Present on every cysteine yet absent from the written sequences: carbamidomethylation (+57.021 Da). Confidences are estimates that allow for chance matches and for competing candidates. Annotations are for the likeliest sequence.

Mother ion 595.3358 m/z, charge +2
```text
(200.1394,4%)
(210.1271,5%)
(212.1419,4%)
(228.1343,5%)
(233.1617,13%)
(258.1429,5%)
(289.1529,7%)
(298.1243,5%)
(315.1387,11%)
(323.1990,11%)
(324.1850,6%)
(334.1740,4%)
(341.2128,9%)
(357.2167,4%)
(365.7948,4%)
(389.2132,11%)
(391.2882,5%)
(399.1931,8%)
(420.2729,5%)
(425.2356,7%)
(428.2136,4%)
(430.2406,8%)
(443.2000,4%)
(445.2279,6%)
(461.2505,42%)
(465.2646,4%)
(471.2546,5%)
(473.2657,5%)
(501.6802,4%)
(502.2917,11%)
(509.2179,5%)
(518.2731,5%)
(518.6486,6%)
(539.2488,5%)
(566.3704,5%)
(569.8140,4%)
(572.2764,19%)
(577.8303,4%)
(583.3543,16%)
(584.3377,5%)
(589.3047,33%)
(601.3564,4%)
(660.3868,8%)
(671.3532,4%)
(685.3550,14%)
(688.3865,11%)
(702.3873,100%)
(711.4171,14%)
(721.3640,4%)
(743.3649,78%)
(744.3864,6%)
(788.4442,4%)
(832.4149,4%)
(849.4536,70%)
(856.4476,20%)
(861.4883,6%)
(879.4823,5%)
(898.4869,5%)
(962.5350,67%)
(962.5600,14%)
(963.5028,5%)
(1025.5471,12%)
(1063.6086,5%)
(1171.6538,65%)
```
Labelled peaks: y3+ +WQK (461.2505) | y4+ +Q (589.3047) | y5+ +L (702.3873) | y6+ +F (849.4536) | y6++ (425.2356) | y7+ +L (962.5350) | b2+ +QV (228.1343) | b3+ +L (341.2128) | b5+ +FL (601.3564) | y2-NH3+ (258.1429) | y4-NH3+ (572.2764) | y5-NH3+ (685.3550) | y6-NH3+ (832.4149) | y7-NH3++ (473.2657) | b2-H2O+ (210.1271) | b3-H2O+ (323.1990) | b3-NH3+ (324.1850) | b4-NH3+ (471.2546) | b5-H2O+ (583.3543) | b5-NH3+ (584.3377) | b6-H2O+ (711.4171) | b7-NH3+ (898.4869) | b8-H2O+ (1025.5471) | a2+ (200.1394) | internal-FLQ (389.2132) | internal-QWQ (443.2000)
What it could be: {"QVLFLQWQK": 0.99}
Molecular formula: C58H88N14O13 | Calculated mass: 1188.6655 Da | Share of listed intensity explained: 56% | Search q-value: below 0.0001 | Protein match: Hexosyltransferase (B3GNT3, A4IFK5) | Species: Bos taurus | Neutral mass: 1188.657 Da | Residues the ladder does not order: Q1-V2, W7-K9

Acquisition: The sample was obtained from Bos taurus. Experimental condition: strain: Holstein (donor dams); material: pooled embryos; setting: developed in vivo; time: blastocyst. Digestion protease: trypsin. MS used: timsTOF Pro.